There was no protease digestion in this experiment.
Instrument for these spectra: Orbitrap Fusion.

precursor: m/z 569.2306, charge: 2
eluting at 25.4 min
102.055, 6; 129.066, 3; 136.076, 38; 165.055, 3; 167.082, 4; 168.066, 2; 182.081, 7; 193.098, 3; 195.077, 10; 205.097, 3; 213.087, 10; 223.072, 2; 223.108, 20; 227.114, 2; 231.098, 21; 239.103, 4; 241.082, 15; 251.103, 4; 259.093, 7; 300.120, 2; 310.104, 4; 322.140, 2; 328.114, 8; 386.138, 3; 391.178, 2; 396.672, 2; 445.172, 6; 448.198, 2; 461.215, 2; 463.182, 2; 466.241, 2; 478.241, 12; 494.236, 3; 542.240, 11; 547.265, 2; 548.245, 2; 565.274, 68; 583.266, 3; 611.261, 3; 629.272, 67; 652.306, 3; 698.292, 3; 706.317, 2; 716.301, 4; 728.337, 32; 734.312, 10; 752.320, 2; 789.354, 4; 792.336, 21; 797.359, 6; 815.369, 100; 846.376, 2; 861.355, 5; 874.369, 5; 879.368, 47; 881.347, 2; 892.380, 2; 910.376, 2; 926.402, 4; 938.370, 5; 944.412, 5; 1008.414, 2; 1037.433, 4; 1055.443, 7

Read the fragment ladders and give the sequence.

In neutral form, the 2+ precursor at m/z 569.2306 has a mass of 1136.447 Da.

Beginning at water plus a proton (19.018), read the y ions from the C-terminus:
y1 182.081: +163.063 = Y
y2 239.103: +57.022 = G
y3 386.138: +147.035 = M(+15.99)
y4 542.240: +156.102 = R
y5 629.272: +87.032 = S
y6 792.336: +163.064 = Y
y7 879.368: +87.032 = S
y8 1008.414: +129.046 = E
How far from the last y ion to MH+? 129.04 = E

b series, read from the N-terminus, starting from a proton (1.007):
b2 259.093: +258.086 = possibly E + E
b(n) 752.320: +493.227 = a gap of unknown composition
Going from the last b ion to the whole peptide (MH+ minus water): 367.12 = a gap of unknown composition

The peptide that matches is EESYSRM[Oxidation]GY, with a calculated mass of 1136.444 Da.

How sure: 0.99
Matched peaks: 182.08 [y1+ +Y], 239.10 [y2+ +G], 386.14 [y3+ +M[Oxidation]], 542.24 [y4+ +R], 629.27 [y5+ +S], 792.34 [y6+ +Y], 396.67 [y6++], 879.37 [y7+ +S], 1008.41 [y8+ +E], 259.09 [b2+ +EE], 752.32 [b6+], 322.14 [y3-CH4SO+], 478.24 [y4-CH4SO+], 565.27 [y5-CH4SO+], 611.26 [y5-H2O+], 728.34 [y6-CH4SO+], 815.37 [y7-CH4SO+], 861.36 [y7-H2O+], 944.41 [y8-CH4SO+], 241.08 [b2-H2O+], 328.11 [b3-H2O+], 734.31 [b6-H2O+], 881.35 [b7-H2O+], 892.38 [b8-CH4SO+], 938.37 [b8-H2O+], 102.06 [a1+], 231.10 [a2+], 223.11 [internal SY-CO], 251.10 [internal SY], 391.18 [internal SRM[Oxidation]], 448.20 [internal SRM[Oxidation]G], 494.24 [internal SYSR], 136.08 [Y immonium]